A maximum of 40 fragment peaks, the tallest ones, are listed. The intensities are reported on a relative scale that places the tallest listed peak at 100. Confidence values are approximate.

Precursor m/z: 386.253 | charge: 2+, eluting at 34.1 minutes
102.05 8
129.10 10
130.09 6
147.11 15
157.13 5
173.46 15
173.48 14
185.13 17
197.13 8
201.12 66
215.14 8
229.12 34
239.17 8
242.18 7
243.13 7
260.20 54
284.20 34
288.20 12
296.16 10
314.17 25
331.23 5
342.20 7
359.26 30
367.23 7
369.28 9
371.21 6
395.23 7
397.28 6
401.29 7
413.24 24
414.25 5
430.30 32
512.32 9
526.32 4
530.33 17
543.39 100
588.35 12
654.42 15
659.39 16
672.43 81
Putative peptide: VELAVLK [very high]
Modifications: none
Elemental formula: C36H66N8O10
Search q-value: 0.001
Measured neutral mass: 770.491 Da
Order not fixed by the main ion series: none
Annotated peaks: 543.39: y5, 672.43: y6, 201.12: a2, 260.20: y2, 284.20: LAV internal, 229.12: b2, 430.30: y4, 359.26: y3, 314.17: ELA internal, 413.24: b4, 185.13: LA internal, 654.42: y6-H2O, 147.11: y1, 129.10: y1-H2O, 296.16: ELA-H2O internal, 102.05: imm. E, 215.14: EL-CO internal, 242.18: y2-H2O, 342.20: b3, 243.13: EL internal, 395.23: b4-H2O, 130.09: y1-NH3, 397.28: LAVL internal, 157.13: LA-CO internal

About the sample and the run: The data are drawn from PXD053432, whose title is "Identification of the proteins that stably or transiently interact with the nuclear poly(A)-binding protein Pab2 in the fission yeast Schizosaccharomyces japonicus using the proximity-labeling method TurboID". In terms of species, the sample is from Schizosaccharomyces japonicus. The protein sample was treated with trypsin for digestion. Note that the data were acquired on Orbitrap Fusion with HCD fragmentation.